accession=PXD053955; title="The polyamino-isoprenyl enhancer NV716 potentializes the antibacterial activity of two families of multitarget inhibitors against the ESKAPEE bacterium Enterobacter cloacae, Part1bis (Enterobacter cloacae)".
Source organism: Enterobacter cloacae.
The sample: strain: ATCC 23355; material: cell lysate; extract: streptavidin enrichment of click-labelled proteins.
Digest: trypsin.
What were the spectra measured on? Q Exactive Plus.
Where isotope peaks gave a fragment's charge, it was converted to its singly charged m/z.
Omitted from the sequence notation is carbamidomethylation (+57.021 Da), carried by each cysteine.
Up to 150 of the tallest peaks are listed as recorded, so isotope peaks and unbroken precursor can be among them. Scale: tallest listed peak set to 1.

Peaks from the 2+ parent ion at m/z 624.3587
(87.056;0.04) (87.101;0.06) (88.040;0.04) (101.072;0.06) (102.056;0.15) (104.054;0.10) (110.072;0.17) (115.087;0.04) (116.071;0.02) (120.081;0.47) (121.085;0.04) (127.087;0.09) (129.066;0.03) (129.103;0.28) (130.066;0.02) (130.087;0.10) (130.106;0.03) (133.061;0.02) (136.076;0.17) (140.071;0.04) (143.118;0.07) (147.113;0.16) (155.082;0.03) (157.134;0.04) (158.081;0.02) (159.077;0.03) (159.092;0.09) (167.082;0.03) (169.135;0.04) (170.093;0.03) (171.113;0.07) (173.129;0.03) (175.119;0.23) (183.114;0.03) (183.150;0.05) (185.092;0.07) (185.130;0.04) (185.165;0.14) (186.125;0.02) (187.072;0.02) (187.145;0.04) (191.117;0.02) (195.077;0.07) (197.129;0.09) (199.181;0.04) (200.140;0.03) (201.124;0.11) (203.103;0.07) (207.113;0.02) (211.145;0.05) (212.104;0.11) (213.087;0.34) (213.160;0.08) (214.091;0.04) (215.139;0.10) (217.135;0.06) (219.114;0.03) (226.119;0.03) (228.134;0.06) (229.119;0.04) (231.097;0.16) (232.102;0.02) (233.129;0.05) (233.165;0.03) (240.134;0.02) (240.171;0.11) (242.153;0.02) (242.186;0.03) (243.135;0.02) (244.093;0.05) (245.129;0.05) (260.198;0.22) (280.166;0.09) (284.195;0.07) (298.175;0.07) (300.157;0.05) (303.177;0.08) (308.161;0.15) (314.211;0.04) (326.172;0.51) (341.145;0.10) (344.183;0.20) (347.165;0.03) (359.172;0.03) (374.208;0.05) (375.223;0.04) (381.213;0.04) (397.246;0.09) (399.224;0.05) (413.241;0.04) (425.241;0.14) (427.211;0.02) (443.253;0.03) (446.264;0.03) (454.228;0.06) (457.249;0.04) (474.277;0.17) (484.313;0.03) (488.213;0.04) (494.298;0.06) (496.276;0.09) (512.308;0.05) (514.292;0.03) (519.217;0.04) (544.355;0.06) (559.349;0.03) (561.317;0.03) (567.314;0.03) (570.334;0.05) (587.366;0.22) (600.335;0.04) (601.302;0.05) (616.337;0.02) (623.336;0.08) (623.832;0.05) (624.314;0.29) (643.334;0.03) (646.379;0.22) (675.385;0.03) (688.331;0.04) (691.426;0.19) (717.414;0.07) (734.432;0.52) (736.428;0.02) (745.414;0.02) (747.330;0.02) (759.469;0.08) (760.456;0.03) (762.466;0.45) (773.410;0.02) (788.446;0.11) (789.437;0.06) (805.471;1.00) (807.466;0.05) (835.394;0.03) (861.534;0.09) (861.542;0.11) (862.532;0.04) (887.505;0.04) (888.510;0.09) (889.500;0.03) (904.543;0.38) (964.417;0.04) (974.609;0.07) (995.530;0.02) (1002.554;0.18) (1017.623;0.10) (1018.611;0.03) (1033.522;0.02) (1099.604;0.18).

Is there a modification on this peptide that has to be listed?
Yes. Reportable: carbamylation on K8.

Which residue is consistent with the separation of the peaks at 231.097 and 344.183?
Gap of 113.086 observed, consistent with residue mass 113.084 for leucine or isoleucine (L/I).

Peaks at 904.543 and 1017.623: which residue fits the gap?
The residue matching the gap of 113.080 is leucine or isoleucine (L/I), residue mass 113.084.

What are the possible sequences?
  ETLVAFLK[Carbamyl]QR (prob. 90%)

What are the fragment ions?
y6 at 805.471 | y5 at 734.432 | b3-H2O at 326.172 | immonium F at 120.081 | y7 at 904.543 | b2-H2O at 213.087 | y1 at 175.119 | y4 at 587.366 | b3 at 344.183 | y3 at 474.277 | b2 at 231.097 | a1 at 102.056 | int LV-CO at 185.165 | b4-H2O at 425.241 | y6-NH3 at 788.446 | y8 at 1017.623 | int TL at 215.139 | b5-H2O at 496.276 | int TL-H2O at 197.129 | y2 at 303.177 | int LV at 213.160 | a2 at 203.103 | int VA at 171.113 | y5-NH3 at 717.414 | int LVA at 284.195 | int VA-CO at 143.118 | immonium Q at 101.072 | y4-NH3 at 570.334 | int TL-CO at 187.145 | y7-NH3 at 887.505 | b2-H2O 13C at 214.091 | y3-NH3 at 457.249 | immonium F 13C at 121.085 | int TLV at 314.211 | b4 at 443.253 | int AF at 219.114 | b5 at 514.292 | int AF-CO at 191.117 | b2 13C at 232.102

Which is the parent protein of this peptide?
FkbM family methyltransferase (HWQ14_13505, A0A7H8UFA6), residues 151 to 160.

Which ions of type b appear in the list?
b2, b3, b4 and b5.